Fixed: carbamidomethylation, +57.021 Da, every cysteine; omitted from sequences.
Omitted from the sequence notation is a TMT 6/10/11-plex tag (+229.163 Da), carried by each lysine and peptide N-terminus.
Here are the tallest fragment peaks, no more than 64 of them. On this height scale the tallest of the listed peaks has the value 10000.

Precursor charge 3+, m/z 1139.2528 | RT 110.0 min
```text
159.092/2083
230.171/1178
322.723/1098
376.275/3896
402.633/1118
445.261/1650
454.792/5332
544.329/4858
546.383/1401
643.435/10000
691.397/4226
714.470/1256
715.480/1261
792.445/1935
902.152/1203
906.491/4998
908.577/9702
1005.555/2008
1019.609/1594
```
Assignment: NTVFTNVGETSDGGVWWEGLEPPAPGIK - good, 90%
Molecular formula: C150[13C]8H237N35[15N]2O47
Monoisotopic mass: 3414.7502 Da
Error: -4.0 ppm
Backbone bonds with an ion: 11 of 27
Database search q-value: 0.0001
Fragment matches: 376.275 (y1), 546.383 (y3), 643.435 (y4), 714.470 (y5), 908.577 (y7), 454.792 (y7++), 445.261 (b2), 544.329 (b3), 691.397 (b4), 792.445 (b5), 906.491 (b6), 1005.555 (b7), 1019.609 (y8-H2O), 159.092 (Imm-W), 230.171 (tag ion)

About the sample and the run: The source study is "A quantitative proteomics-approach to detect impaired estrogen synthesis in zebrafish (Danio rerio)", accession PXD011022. The analysed material came from Danio rerio. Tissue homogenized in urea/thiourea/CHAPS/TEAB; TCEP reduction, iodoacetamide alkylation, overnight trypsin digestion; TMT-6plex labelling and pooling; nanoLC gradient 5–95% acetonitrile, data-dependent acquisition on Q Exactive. Recorded for this sample: material: liver; time: 21 days exposure. Digestion of the proteins employed trypsin. The mass spectrometer used for acquisition was Q Exactive.